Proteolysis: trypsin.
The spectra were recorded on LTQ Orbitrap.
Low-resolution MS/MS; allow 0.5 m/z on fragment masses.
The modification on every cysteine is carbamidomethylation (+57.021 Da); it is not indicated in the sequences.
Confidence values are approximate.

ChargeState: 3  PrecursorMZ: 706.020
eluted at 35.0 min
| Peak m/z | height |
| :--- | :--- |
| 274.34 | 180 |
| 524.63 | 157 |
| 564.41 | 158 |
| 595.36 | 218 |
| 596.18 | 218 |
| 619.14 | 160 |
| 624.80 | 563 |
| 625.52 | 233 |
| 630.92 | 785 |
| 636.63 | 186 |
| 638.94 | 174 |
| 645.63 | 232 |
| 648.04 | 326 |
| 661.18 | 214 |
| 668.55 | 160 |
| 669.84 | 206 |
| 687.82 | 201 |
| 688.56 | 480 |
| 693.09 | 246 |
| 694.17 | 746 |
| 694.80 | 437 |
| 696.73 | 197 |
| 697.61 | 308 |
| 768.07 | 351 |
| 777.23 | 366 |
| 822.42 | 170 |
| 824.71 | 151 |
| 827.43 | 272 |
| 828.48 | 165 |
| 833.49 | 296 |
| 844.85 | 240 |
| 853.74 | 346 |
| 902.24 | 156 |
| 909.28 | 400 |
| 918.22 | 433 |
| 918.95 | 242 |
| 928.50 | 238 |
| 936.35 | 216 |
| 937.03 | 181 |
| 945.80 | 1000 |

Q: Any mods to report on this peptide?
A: Yes, this peptide has a heavy SILAC label on K18.

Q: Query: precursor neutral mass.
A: Taking the proton mass 1.00728 off the m/z and then multiplying by 3 gives 2115.038 Da.

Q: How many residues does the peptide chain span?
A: It contains 18 residues.

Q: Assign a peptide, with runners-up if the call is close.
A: LLSHLEETQHTISTDEEK(+6.02) - firm, 99%

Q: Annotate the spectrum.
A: 827.43 (y_7), 928.50 (y_8), 648.04 (y_11++), 777.23 (y_13++), 833.49 (y_14++), 902.24 (y_15++), 945.80 (y_16++), 630.92 (y_16+++), 668.55 (y_17+++), 564.41 (b_5), 822.42 (b_7), 645.63 (b_11++), 853.74 (b_15++), 918.22 (b_16++), 638.94 (y_11-H2O++), 828.48 (y_7 M+1)

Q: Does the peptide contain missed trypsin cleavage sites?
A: No missed sites.

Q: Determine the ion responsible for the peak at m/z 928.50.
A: The peak at m/z 928.50 is assigned to y_8, which represents the last 8 residues (TISTDEEK), charge 1+.